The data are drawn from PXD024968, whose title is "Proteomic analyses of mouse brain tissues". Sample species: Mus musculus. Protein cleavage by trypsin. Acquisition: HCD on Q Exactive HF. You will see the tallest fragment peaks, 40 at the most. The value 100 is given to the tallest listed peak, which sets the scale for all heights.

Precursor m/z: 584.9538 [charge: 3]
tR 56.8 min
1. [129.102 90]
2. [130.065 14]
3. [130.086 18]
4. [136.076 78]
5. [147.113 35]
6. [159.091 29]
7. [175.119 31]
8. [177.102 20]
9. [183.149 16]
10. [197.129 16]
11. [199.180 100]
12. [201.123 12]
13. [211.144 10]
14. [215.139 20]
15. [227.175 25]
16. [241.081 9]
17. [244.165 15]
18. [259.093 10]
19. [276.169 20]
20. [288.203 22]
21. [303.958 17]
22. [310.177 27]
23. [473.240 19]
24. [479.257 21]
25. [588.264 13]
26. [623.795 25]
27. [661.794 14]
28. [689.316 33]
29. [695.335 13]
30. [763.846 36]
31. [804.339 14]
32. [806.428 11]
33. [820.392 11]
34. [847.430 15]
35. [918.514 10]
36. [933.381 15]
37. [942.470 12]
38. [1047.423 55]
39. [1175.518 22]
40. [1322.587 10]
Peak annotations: y_1-H2O (129.102), y_1-NH3 (130.086), Imm-Y (136.076), y_1 (147.113), a_2 (199.180), b_2 (227.175), internal FK (276.169), y_2 (310.177), y_3 (473.240), y_9²⁺ (588.264), y_10²⁺ (661.794), y_5 (689.316), y_12²⁺ (763.846), y_6 (804.339), y_13²⁺ (820.392), y_7 (933.381), y_8 (1047.423), y_9 (1175.518), y_10 (1322.587)
Top hit: LLGFFKNEDSEYYK
Estimated probability: 99%
Also possible: none in contention
PTMs: none | Theoretical neutral mass: 1751.8407 Da | Precursor error: -0.6 ppm | Backbone bonds with an ion: 11 of 13 | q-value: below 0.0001 | Source protein: Calsequestrin-2 (Casq2, O09161) | Position in protein: 167-180 | Species: Mus musculus | Neutral mass: 1751.840 Da | Order taken from the database: G3-F4, S10-E11